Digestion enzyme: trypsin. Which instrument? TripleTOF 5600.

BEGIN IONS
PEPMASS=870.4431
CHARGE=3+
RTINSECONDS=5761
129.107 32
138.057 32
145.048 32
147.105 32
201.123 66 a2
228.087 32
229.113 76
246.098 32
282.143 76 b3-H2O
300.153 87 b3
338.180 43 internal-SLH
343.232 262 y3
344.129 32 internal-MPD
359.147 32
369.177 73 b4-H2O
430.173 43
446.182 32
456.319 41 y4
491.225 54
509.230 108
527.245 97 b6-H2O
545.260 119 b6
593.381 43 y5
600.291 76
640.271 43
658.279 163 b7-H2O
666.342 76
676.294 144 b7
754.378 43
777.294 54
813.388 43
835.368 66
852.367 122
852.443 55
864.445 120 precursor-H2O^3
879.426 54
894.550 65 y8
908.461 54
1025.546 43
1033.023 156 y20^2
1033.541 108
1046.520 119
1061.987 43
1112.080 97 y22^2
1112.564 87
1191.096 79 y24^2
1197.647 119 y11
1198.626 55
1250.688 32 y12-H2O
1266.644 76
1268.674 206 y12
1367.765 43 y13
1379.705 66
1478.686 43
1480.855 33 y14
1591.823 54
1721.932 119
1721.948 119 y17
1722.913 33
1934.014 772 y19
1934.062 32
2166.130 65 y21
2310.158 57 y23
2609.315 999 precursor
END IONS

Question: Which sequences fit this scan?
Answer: EVASGTMPDPGSLVASDTTSLHIPVK
Conf.: 99%

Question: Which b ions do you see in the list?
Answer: b3, b6 and b7.